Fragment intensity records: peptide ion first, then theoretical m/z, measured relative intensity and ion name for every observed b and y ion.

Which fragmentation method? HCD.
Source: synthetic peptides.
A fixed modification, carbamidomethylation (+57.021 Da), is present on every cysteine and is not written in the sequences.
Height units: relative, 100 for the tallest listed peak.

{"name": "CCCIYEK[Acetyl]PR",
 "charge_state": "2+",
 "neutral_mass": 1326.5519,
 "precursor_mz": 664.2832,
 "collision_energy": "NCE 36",
 "mz": [175.119,272.172,321.069,442.277,481.099,571.320,734.383,847.467,1007.498,1167.529],
 "intensity": [13.0,27.0,38.0,31.0,24.0,26.0,100.0,40.0,57.0,8.0],
 "ion": ["y1","y2","b2","y3","b3","y4","y5","y6","y7","y8"]}

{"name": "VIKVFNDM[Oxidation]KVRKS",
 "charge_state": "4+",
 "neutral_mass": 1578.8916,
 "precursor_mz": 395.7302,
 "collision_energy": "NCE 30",
 "mz": [213.160,341.255,351.221,382.726,390.246,440.239,456.587,489.314,494.282,497.261,570.795,617.409,620.329,684.377,764.445,879.472,993.515],
 "intensity": [5.0,5.0,5.0,28.0,15.0,8.0,19.0,20.0,21.0,16.0,40.0,10.0,100.0,44.0,5.0,5.0,7.0],
 "ion": ["b2","b3","b6(2+)","y6(2+)","y3","y7(2+)","y11(3+)","y4","y12(3+)","y8(2+)","y9(2+)","y5","y10(2+)","y11(2+)","y6","y7","y8"]}

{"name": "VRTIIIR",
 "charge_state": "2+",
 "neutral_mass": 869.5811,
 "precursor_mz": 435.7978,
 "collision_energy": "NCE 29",
 "mz": [175.119,256.177,288.203,292.200,357.224,386.264,401.287,470.309,514.371,583.393,615.419,696.477],
 "intensity": [100.0,14.0,9.0,1.0,5.0,14.0,14.0,20.0,17.0,75.0,92.0,55.0],
 "ion": ["y1","b2","y2","b5(2+)","b3","y6(2+)","y3","b4","y4","b5","y5","b6"]}

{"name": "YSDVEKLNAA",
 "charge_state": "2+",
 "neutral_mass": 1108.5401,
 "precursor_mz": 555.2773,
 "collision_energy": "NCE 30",
 "mz": [161.092,251.103,275.135,366.130,465.198,475.235,516.314,594.241,645.357,744.425,835.420,859.452,946.484,949.463],
 "intensity": [35.0,96.0,8.0,76.0,7.0,10.0,44.0,10.0,83.0,40.0,13.0,100.0,81.0,17.0],
 "ion": ["y2","b2","y3","b3","b4","b8(2+)","y5","b5","y6","y7","b7","y8","y9","b8"]}

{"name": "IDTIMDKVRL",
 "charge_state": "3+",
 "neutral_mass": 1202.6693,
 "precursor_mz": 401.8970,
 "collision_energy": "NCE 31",
 "mz": [132.102,229.118,258.187,288.203,315.700,330.166,381.221,387.271,437.763,488.286,515.366,536.795,545.800,630.393,761.434,874.518],
 "intensity": [32.0,10.0,4.0,12.0,3.0,8.0,28.0,17.0,26.0,24.0,29.0,20.0,55.0,52.0,100.0,21.0],
 "ion": ["y1","b2","y4(2+)","y2","y5(2+)","b3","y6(2+)","y3","y7(2+)","y8(2+)","y4","b9(2+)","y9(2+)","y5","y6","y7"]}

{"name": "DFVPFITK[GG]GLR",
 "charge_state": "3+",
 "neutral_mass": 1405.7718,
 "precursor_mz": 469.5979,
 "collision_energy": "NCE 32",
 "mz": [175.119,263.103,288.203,294.185,344.709,345.224,362.171,474.785,523.311,572.846,587.362,688.410,801.494,948.562,1045.615],
 "intensity": [14.0,86.0,4.0,4.0,6.0,24.0,8.0,6.0,100.0,14.0,19.0,87.0,92.0,68.0,5.0],
 "ion": ["y1","b2","y2","y4(2+)","y5(2+)","y3","b3","y7(2+)","y8(2+)","y9(2+)","y4","y5","y6","y7","y8"]}

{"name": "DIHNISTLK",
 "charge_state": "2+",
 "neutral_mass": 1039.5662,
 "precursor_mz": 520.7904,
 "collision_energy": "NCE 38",
 "mz": [147.113,260.197,297.156,361.245,366.177,406.735,448.277,480.220,561.361,593.304,675.404,680.336,812.462],
 "intensity": [100.0,30.9,6.4,11.7,67.0,70.2,35.1,77.6,22.3,43.6,58.5,8.5,35.1],
 "ion": ["y1","y2","b5(2+)","y3","b3","y7(2+)","y4","b4","y5","b5","y6","b6","y7"]}

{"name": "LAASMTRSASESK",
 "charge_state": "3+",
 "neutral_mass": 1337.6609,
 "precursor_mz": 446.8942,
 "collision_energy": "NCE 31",
 "mz": [147.113,185.128,234.145,256.166,363.187,433.222,450.219,498.743,521.257,542.259,577.777,608.289,613.296,865.437,996.478,1083.510],
 "intensity": [15.0,29.0,42.0,2.0,2.0,2.0,3.0,6.0,1.0,30.0,100.0,3.0,84.0,4.0,3.0,4.0],
 "ion": ["y1","b2","y2","b3","y3","y8(2+)","y4","y9(2+)","y5","y10(2+)","y11(2+)","y6","y12(2+)","y8","y9","y10"]}

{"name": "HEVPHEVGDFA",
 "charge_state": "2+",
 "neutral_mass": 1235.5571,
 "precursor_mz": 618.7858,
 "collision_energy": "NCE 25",
 "mz": [237.123,267.109,365.169,366.177,409.172,414.704,443.214,463.230,500.728,508.240,574.262,600.289,637.283,729.331,774.342,828.400,871.394,970.463,1000.448,1099.505],
 "intensity": [11.9,19.0,19.0,14.3,4.8,21.4,11.9,2.4,100.0,9.5,64.3,9.5,4.8,14.3,4.8,11.9,19.0,16.7,14.3,9.5],
 "ion": ["y2","b2","b6(2+)","b3","y4","b7(2+)","b8(2+)","b4","b9(2+)","y5","b10(2+)","b5","y6","b6","y7","b7","y8","y9","b9","y10"]}

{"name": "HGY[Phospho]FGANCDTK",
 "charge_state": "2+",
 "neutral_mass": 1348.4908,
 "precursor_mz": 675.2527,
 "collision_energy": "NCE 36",
 "mz": [147.113,195.088,248.160,363.187,438.117,523.218,585.186,637.261,642.207,708.298,713.244,765.320,827.287,912.388,1102.345,1155.418,1212.439],
 "intensity": [68.0,78.0,100.0,13.0,74.0,30.0,26.0,21.0,38.0,14.0,52.0,19.0,43.0,28.0,44.0,6.0,24.0],
 "ion": ["y1","b2","y2","y3","b3","y4","b4","y5","b5","y6","b6","y7","b7","y8","b9","y9","y10"]}